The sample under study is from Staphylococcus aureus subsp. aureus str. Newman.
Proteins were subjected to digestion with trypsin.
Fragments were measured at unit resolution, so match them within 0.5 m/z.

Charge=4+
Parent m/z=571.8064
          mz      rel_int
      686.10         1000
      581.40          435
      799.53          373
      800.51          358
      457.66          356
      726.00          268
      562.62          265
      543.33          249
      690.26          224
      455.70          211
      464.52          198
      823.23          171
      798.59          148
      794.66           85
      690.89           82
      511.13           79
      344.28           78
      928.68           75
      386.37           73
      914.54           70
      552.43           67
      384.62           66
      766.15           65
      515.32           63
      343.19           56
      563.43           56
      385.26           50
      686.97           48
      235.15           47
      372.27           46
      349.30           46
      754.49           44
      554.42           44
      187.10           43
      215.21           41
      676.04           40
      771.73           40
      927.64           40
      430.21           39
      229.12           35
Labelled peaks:
ion	m/z
y9^2	552.43
y12^2	686.10
y14^2	794.66
b4	430.21
b5	543.33
b8	754.49
b9	914.54
b11^2	562.62
a5	515.32
y12^3 or b9^2	457.66
y15^2 or b16^2	823.23
Interpretation: C[Carbamidomethyl]VIGLPGGC[Carbamidomethyl]PLGPRPIDQHIK
Reliability: strong, 90%
PTMs: carbamidomethylation on C1 and carbamidomethylation on C9
Molecular formula: C100H166N30O27S2
Mass error: -0.7 ppm
Intensity explained: 42%
Bond coverage: 7 of 20
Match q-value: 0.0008
From protein: UDP-N-acetylglucosamine 1-carboxyvinyltransferase 2 (murA2, P65456)
Protein's organism: Staphylococcus aureus
Residues the ladder does not order: C1-G4, P6-G7, P10-L11, P13-K21